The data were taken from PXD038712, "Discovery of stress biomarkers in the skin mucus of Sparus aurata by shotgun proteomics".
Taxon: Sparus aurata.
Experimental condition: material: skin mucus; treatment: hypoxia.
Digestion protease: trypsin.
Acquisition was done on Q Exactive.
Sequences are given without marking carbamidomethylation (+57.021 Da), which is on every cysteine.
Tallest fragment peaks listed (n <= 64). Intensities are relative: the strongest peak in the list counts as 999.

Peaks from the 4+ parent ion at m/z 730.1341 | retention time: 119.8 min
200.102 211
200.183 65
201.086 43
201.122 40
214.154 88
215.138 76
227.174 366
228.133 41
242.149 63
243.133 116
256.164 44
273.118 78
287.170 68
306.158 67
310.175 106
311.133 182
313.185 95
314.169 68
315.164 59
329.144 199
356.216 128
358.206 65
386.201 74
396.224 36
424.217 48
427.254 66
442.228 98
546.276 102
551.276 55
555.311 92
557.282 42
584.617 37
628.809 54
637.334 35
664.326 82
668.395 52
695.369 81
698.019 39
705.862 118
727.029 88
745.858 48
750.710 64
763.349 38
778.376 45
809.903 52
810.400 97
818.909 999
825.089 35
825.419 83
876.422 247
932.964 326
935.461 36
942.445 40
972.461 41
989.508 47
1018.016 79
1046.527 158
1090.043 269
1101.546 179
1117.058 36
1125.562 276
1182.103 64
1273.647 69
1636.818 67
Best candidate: LLEAQIASGGIIDPEHGHRIDVNTAYK
Chance of being right: 0.99
Modifications: none
Chemical formula: C128H205N37O41
Theoretical neutral mass: 2916.5094 Da
Mass error: -0.7 ppm
Intensity explained: 81%
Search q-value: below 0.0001
Protein match: Desmoplakin b (LOC115591463, A0A671W225)
Species: Sparus aurata
Observed mass: 2916.507 Da
Marked peaks:
200.102	int(AQ)
201.086	int(EA)
214.154	int(QI-CO)
215.138	int(LE-CO)
227.174	b2
228.133	int(GGI)
242.149	int(QI)
243.133	int(LE)
273.118	int(ASGG)
310.175	y2
311.133	int(EAQ-H2O)
313.185	int(AQI)
314.169	int(LEA)
315.164	int(VNT)
329.144	int(EAQ)
356.216	b3
386.201	int(VNTA)
427.254	b4
442.228	int(LEAQ)
546.276	y14+++
555.311	b5
584.617	y15+++
637.334	y11++
668.395	b6
695.369	y6
698.019	y19+++
705.862	y12++
727.029	y20+++
750.710	y21+++
809.903	y14-H2O++
810.400	y7
818.909	y14++
876.422	y15++
932.964	y16++
989.508	y17++
1018.016	y18++
1046.527	y19++
1090.043	y20++
1117.058	y21-NH3++
1125.562	y21++
1182.103	y22++
1636.818	y14